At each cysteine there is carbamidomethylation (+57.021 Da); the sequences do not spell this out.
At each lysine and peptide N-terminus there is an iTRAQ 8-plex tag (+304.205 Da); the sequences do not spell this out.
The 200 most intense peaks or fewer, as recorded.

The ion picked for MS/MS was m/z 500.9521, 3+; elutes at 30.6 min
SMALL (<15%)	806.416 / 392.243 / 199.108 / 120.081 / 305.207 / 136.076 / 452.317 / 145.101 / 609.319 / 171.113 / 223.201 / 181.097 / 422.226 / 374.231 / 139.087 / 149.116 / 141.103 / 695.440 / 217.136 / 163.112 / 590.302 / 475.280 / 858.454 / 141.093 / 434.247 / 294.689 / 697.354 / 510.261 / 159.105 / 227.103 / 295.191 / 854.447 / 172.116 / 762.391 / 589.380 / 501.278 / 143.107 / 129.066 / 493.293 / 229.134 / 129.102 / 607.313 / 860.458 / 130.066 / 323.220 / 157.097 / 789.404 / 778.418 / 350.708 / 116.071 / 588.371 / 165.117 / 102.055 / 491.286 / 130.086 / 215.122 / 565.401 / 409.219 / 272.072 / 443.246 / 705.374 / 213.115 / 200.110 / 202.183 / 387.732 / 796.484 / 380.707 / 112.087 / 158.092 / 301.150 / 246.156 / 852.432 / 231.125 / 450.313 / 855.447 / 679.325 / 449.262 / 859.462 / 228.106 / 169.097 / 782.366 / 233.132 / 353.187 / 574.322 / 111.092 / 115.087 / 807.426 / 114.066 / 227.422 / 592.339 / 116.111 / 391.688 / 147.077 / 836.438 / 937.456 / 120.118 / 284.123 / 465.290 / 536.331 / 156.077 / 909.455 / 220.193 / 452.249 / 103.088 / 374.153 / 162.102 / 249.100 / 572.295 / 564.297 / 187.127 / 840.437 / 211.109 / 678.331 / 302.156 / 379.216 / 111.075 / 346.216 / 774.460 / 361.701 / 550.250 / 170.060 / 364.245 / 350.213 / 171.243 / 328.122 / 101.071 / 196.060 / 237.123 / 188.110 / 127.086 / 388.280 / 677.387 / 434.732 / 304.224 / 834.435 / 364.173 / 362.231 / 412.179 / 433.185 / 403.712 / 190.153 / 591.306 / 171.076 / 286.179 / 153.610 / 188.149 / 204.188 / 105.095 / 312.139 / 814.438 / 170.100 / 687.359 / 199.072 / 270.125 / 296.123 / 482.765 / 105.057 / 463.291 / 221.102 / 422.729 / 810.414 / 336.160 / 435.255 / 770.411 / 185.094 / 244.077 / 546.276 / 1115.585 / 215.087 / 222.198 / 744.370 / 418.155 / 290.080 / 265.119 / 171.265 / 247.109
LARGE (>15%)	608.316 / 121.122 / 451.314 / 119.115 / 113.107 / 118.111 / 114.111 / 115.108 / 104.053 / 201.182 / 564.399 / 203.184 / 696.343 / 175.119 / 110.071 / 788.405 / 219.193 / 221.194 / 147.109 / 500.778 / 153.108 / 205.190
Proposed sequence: STDPTMIK [99%]
PTMs: only the fixed ones
Molecular formula: C51[13C]14H113N15[15N]2O20S
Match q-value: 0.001
Protein: AP-3 complex subunit beta (AP3B1, A0A452F703)
Order not shown by the fragments: none
Matched peaks:
imm(M)	104.053
imm(M) iso1	105.057
reporter ion	113.107
reporter ion	114.111
reporter ion	115.108
reporter ion	116.111
reporter ion	118.111
reporter ion	119.115
reporter ion	120.118
reporter ion	121.122
a1	364.245
b1	392.243
y1	451.314
y1 iso1	452.317
b2-18	475.280
b2	493.293
y2	564.399
y2 iso1	565.401
b3-18	590.302
b3-18 iso1	591.306
b3	608.316
b3 iso1	609.319
b4-18	687.359
y3	695.440
b4	705.374
a5	778.418
b5-18	788.405
b5-18 iso1	789.404
y4	796.484
b5	806.416
b5 iso1	807.426
a6	909.455
b6	937.456

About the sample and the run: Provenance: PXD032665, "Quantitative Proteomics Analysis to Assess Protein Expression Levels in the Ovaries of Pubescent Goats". Organism(s): Capra hircus. Conditions of this sample: strain: Anhui white goat; material: ovary; itraq mix: prepubertal and pubertal ovaries. Proteins were cut into peptides with trypsin. Instrument = Q Exactive HF.